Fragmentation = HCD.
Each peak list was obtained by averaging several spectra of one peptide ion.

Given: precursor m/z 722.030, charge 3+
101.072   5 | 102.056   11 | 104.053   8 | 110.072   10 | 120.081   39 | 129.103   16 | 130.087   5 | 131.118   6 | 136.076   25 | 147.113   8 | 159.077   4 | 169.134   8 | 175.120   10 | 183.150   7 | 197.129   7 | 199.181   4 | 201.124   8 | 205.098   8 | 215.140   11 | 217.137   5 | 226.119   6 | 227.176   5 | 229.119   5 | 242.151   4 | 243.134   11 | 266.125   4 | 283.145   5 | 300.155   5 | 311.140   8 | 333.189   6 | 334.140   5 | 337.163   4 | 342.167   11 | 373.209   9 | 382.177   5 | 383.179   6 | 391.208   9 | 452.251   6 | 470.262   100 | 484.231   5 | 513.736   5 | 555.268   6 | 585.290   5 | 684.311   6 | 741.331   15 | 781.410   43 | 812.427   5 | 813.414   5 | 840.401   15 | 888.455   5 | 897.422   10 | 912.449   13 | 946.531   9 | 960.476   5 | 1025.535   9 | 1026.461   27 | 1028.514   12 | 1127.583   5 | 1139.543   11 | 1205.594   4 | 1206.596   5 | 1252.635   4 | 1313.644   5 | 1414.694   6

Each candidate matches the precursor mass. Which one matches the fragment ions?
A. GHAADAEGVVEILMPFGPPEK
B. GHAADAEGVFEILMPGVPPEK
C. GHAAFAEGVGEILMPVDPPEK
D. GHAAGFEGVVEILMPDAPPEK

C
The b and y ions that match come to 5 for A, 5 for B, 20 for C and 6 for D.

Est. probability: 0.99
Fragment assignments: 102.056 (Imm-E) | 104.053 (Imm-M) | 110.072 (Imm-H) | 120.081 (Imm-F) | 129.103 (y1-H2O) | 130.087 (y1-NH3) | 147.113 (y1) | 169.134 (PV-CO internal) | 197.129 (PV internal) | 199.181 (IL-CO internal) | 215.140 (EI-CO internal) | 227.176 (IL internal) | 243.134 (EI internal) | 266.125 (b3) | 300.155 (GEI internal) | 337.163 (b4) | 373.209 (y3) | 391.208 (y7^2) | 452.251 (y4-H2O) | 470.262 (y4) | 484.231 (b5) | 513.736 (b11^2) | 555.268 (b6) | 585.290 (y5) | 684.311 (b7) | 741.331 (b8) | 781.410 (y7) | 840.401 (b9) | 897.422 (b10) | 912.449 (y8) | 1025.535 (y9) | 1026.461 (b11) | 1139.543 (b12) | 1252.635 (b13)